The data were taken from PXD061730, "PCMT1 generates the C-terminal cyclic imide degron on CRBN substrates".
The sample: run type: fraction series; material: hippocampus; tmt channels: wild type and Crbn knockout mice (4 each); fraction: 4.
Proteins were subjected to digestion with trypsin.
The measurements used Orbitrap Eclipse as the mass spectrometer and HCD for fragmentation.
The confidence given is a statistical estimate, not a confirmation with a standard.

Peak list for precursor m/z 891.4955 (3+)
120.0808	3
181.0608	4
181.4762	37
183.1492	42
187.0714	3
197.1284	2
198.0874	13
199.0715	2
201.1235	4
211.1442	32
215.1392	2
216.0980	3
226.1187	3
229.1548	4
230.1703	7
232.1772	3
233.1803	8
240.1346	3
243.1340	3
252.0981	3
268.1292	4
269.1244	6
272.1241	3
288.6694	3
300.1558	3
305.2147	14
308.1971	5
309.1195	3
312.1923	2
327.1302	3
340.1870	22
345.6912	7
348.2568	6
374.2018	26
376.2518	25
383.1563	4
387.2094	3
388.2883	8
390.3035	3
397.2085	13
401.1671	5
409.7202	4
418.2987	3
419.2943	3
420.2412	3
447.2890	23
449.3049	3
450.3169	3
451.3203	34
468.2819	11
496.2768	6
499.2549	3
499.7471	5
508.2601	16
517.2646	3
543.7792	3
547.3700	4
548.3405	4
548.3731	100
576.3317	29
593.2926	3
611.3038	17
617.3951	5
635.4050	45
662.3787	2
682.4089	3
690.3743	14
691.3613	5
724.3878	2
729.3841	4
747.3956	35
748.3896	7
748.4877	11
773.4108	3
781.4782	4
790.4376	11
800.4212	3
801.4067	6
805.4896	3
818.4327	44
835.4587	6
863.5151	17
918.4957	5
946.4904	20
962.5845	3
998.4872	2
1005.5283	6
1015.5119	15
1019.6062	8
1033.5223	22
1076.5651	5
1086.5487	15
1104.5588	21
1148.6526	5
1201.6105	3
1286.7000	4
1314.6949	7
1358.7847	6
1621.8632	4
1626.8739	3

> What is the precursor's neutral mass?
2671.465 Da, calculated as (m/z − 1.00728) × 3.

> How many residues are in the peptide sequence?
Residues: 21.

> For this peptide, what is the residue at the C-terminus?
It is lysine (K).

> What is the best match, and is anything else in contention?
[TMTpro]-AAENGAQSAPLPLEGVDISPK[TMTpro] (99%)

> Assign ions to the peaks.
int(PL-CO) = 183.1492 | int(EG) = 187.0714 | int(QS-H2O) = 198.0874 | int(IS) = 201.1235 | int(PL) = 211.1442 | int(LE-CO) = 215.1392 | int(QS) = 216.0980 | int(LE) = 243.1340 | int(GVD) = 272.1241 | int(LEG) = 300.1558 | whole tag = 305.2147 | int(PLP) = 308.1971 | int(PLE) = 340.1870 | a1 = 348.2568 | b1 = 376.2518 | int(PLEG) = 397.2085 | int(EGVD) = 401.1671 | a2 = 419.2943 | b2 = 447.2890 | y1 = 451.3203 | int(PLEGV) = 496.2768 | a3 = 548.3405 | y2 = 548.3731 | b3 = 576.3317 | int(PLEGVD) = 611.3038 | y3-H2O = 617.3951 | y3 = 635.4050 | a4 = 662.3787 | b4 = 690.3743 | b5-H2O = 729.3841 | b5 = 747.3956 | y4 = 748.4877 | a6 = 790.4376 | b6-H2O = 800.4212 | b6-NH3 = 801.4067 | b6 = 818.4327 | y5 = 863.5151 | a7 = 918.4957 | b7 = 946.4904 | y6 = 962.5845 | a8 = 1005.5283 | b8-H2O = 1015.5119 | y7 = 1019.6062 | b8 = 1033.5223 | a9 = 1076.5651 | b9-H2O = 1086.5487 | b9 = 1104.5588 | y8 = 1148.6526 | b10 = 1201.6105 | a11 = 1286.7000 | b11 = 1314.6949 | y10 = 1358.7847

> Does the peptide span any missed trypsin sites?
No site was missed.